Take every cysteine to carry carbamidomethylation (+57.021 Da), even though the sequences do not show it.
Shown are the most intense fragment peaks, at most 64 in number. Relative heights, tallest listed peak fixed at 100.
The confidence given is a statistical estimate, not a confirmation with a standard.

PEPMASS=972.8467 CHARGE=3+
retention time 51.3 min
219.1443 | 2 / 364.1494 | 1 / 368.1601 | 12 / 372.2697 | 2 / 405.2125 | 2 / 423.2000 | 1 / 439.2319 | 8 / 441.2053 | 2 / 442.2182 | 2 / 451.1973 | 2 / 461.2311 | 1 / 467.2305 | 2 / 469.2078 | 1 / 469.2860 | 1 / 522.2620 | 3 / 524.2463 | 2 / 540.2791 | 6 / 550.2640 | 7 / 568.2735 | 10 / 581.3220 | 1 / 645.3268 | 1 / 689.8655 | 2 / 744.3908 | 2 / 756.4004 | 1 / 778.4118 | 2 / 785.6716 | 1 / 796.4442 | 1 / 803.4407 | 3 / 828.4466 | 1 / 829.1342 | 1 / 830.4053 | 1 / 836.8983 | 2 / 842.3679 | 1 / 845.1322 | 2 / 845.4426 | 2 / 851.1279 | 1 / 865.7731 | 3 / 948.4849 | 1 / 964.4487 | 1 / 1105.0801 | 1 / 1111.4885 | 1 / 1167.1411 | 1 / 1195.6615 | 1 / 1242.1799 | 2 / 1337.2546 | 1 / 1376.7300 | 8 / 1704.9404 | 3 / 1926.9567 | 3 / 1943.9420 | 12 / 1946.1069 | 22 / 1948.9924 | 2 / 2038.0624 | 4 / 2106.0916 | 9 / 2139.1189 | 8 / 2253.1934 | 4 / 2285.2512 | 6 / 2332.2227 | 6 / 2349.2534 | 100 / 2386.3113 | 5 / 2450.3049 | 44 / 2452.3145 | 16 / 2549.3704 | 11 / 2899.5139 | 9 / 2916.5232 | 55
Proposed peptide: YGFVTPLTSM[Oxidation]VVTKPQGEASQVAHKPK (90%)
PTMs: oxidation on M10 | Chemical formula: C131H210N34O39S | Calculated mass: 2915.5215 Da | Share of listed intensity explained: 70% | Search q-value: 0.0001 | Order not fixed by the main ion series: Y1-F3, P6-L7, S9-V11, T13-K14, P15-K27
What each peak is:
1376.73,y13
803.44,y15++
1704.94,y16
2038.06,y19
2139.12,y20
2349.25,y22
2450.30,y23
2549.37,y24
368.16,b3
467.23,b4
568.27,b5
778.41,b7
2285.25,y22-CH4SO
2332.22,y22-NH3
2386.31,y23-CH4SO
550.26,b5-H2O
948.48,b9-H2O
439.23,a4
540.28,a5
2916.52,precursor
405.21,internal-GFVT
645.33,internal-PLTSM[Oxidation]V

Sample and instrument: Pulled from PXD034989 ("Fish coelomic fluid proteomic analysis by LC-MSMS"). Enzyme used for proteolysis: trypsin. Instrument = timsTOF Pro.